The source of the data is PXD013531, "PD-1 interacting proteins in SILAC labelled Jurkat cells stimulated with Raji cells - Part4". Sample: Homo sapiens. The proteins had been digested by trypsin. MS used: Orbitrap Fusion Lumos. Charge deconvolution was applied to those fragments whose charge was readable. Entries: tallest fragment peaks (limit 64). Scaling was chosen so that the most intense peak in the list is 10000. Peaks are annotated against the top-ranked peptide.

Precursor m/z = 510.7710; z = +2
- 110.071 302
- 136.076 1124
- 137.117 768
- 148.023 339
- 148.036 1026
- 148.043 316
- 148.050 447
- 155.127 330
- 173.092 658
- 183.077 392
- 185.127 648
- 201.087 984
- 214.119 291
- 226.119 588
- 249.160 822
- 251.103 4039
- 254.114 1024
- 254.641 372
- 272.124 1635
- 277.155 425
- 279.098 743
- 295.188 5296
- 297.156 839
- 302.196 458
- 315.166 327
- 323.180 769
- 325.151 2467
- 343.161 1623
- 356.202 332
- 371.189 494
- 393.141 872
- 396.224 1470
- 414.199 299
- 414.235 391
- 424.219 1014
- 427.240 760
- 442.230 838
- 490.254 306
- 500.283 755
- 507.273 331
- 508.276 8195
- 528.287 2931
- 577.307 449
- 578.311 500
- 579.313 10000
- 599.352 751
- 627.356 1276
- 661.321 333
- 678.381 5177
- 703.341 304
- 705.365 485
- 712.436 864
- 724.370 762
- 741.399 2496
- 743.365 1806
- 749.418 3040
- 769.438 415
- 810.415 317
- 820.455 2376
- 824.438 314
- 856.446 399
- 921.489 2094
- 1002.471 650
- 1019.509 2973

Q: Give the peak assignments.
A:
y1 185.127
y4 508.276
y5 579.313
y6 678.381
y7 749.418
y8 820.455
b2 201.087
b3 272.124
b4 343.161
b5 442.230
b2-H2O 183.077
b3-H2O 254.114
b4-H2O 325.151
b5-H2O 424.219
a2 173.092
a4 315.166
a5 414.235
int AAA 214.119

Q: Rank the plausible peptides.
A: EAAAVAPPER[Label:13C(6)15N(4)]
Probability correct: 99%

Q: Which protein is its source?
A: Neurabin-2 (PPP1R9B, Q96SB3), residues 355 to 364.

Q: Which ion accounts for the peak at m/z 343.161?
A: m/z 343.161 is b4: the first 4 residues (EAAA), charge 1+.